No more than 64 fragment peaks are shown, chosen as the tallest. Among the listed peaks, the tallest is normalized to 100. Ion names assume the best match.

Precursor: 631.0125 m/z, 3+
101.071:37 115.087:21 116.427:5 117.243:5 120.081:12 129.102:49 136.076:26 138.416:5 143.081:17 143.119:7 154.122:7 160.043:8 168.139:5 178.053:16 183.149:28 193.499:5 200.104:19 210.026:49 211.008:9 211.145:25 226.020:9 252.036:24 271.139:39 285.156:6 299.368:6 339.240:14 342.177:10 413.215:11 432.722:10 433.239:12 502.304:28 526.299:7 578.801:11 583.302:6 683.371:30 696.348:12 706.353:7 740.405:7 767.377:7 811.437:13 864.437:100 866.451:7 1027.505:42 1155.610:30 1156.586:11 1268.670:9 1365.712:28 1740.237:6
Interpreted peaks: 696.348 (y5), 767.377 (y6), 864.437 (y7), 432.722 (y7²⁺), 1027.505 (y8), 1155.610 (y9), 1268.670 (y10), 683.371 (y11²⁺), 143.081 (b2), 271.139 (b3), 342.177 (b4), 413.215 (b5), 526.299 (b6), 115.087 (a2), 183.149 (int IP-CO), 200.104 (int AQ), 211.145 (int IP), 339.240 (int PIK), 502.304 (int PIKY), 101.071 (imm. Q), 120.081 (imm. F), 136.076 (imm. Y)
Candidates, best first:
- AAQAAIPIKYPANYRPF: 99%
Mods: none
Elemental formula: C90H135N23O22
Theoretical neutral mass: 1890.0152 Da
Precursor error: +0.2 ppm
Matched intensity: 62%
Observed mass: 1890.016 Da
Order not fixed by the main ion series: N13-F17

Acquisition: Proteins were digested with trypsin. How were the spectra acquired? On Q Exactive, using HCD.